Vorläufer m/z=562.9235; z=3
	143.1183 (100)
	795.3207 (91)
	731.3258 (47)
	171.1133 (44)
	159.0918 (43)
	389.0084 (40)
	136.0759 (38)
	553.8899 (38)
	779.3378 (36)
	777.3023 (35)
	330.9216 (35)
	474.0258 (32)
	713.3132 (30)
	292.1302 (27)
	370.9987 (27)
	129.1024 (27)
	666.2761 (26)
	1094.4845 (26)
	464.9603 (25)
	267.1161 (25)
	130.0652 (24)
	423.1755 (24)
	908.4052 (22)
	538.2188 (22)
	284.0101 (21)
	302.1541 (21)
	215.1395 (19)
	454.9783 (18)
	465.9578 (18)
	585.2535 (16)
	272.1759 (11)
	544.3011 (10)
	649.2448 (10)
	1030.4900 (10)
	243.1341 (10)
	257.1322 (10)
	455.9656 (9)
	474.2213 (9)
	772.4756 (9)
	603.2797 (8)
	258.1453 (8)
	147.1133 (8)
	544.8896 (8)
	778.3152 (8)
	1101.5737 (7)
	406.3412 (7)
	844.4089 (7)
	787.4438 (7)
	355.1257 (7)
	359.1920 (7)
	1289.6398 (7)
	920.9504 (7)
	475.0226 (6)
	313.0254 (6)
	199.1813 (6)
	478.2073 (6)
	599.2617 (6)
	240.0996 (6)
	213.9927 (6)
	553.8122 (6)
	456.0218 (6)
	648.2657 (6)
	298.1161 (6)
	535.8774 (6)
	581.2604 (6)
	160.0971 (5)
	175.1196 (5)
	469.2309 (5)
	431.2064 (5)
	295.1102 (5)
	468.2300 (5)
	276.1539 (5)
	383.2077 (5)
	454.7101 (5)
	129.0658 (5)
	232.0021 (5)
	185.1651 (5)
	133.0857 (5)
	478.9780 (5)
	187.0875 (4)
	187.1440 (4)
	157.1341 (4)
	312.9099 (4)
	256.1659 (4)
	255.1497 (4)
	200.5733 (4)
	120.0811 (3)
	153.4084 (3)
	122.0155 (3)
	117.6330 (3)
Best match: GLMYQWIEQDM[+15.9949]EK - very strong
Modifications: oxidation on M11; Chemical formula: C74H111N17O24S2; Monoisotopic mass: 1685.7429 Da; Error: +3.4 ppm; Share of listed intensity explained: 43%; Precursor neutral mass: 1685.749 Da; Order not fixed by the main ion series: G1-L2, Y4-Q5, D10-M11
Peak labels: 129.1024 y(1)-H2O, 136.0759 Imm-Y, 143.1183 a(2), 147.1133 y(1), 159.0918 Imm-W, 160.0971 Imm-W M+1, 171.1133 b(2), 258.1453 y(2)-H2O, 276.1539 y(2), 302.1541 b(3), 359.1920 y(3)-CH4SO, 454.7101 y(7)²⁺, 474.2213 y(4)-CH4SO, 478.2073 internal YQW, 538.2188 y(4), 648.2657 y(5)-H2O, 649.2448 y(5)-NH3, 666.2761 y(5), 731.3258 y(6)-CH4SO, 795.3207 y(6), 844.4089 y(7)-CH4SO, 908.4052 y(7), 1030.4900 y(8)-CH4SO, 1094.4845 y(8)

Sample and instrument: The sample under study is from Homo sapiens. The protease here was trypsin. Tandem mass spectra were obtained by HCD.